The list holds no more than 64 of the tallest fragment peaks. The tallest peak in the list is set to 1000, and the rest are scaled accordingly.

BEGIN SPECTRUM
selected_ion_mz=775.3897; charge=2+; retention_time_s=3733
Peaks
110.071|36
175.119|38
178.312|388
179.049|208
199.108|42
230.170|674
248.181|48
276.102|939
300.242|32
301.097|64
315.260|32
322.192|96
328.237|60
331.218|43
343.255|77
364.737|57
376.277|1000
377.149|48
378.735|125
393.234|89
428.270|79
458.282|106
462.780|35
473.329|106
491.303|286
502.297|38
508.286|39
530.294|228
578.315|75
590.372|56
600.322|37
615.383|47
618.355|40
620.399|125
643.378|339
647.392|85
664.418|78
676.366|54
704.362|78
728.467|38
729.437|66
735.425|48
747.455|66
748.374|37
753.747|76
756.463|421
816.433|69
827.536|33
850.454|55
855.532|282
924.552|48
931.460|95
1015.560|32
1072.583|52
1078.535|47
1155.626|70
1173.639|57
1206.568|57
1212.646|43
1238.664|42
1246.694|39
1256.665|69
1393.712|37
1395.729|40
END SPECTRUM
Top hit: [TMT6plex]-YHLLVC[Carbamidomethyl]GTTPC[Carbamidomethyl]
Confidence: 99%
Lower-ranked matches: none found
Elemental formula: C65[13C]4H109N16[15N]O19S2 | Mass error: +1.1 ppm | Explained intensity: 49% | Cleavages seen: 10 of 10 | Measured neutral mass: 1548.765 Da | Peptide ends: one end was not made by the enzyme | Order not shown by the fragments: none
Annotated peaks:
imm. H 110.071
y1 179.049
tag ion 230.170
y2 276.102
y3 377.149
b1 393.234
b5^2 428.270
a2 502.297
b6^2 508.286
b2 530.294
b8-H2O^2 578.315
a3 615.383
b3 643.378
a4 728.467
b4 756.463
a5 827.536
b5 855.532
b6 1015.560
b7 1072.583
b8-H2O 1155.626
b8 1173.639
b9-H2O 1256.665

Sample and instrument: The sample was taken from Arabidopsis thaliana. Experimental condition: strain: Col-4; material: seedlings; genotype: wild type; medium: half-strength Murashige and Skoog, 1% sucrose, agar; fraction: 5. Cleaved with trypsin. Precursors were fragmented using HCD; instrument: Orbitrap Fusion Lumos.